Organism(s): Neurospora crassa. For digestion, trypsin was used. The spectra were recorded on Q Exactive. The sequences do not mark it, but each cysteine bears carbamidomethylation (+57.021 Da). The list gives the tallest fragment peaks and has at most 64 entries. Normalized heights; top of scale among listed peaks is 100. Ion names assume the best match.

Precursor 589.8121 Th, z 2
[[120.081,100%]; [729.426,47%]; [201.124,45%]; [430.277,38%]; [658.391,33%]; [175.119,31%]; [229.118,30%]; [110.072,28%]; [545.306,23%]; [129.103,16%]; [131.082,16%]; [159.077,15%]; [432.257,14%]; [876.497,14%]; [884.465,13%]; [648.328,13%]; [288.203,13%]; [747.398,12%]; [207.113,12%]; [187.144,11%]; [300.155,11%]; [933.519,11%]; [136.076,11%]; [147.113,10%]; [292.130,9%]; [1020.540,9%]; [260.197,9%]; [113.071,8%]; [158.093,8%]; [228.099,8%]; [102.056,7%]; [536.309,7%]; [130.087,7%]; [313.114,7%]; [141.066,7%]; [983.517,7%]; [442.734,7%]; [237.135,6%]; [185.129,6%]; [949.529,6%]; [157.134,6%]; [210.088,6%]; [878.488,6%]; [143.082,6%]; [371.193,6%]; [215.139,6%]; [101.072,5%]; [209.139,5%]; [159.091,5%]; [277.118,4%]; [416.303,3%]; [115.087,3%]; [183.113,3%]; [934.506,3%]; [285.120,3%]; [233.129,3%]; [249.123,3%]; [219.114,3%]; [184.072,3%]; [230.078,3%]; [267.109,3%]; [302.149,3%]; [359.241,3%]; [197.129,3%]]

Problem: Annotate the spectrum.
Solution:
y1 +R 175.119
y3 +LA 359.241
y4 +A 430.277
y5 +D 545.306
y6 +L 658.391
y7 +A 729.426
y8 +F 876.497
y9 +G 933.519
b2 +GT 159.077
y1-17 158.093
b2-18 141.066
b3-18 228.099
b4-18 285.120
a2 131.082
int(AL-28) 157.134
int(AL) 185.129
int(LD-28) 201.124
int(FA) 219.114
int(LD) 229.118
int(SGF) 292.130
int(ALD) 300.155
int(ALDA) 371.193
immonium F 120.081

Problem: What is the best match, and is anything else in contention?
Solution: GTSGFALDALAR, 98%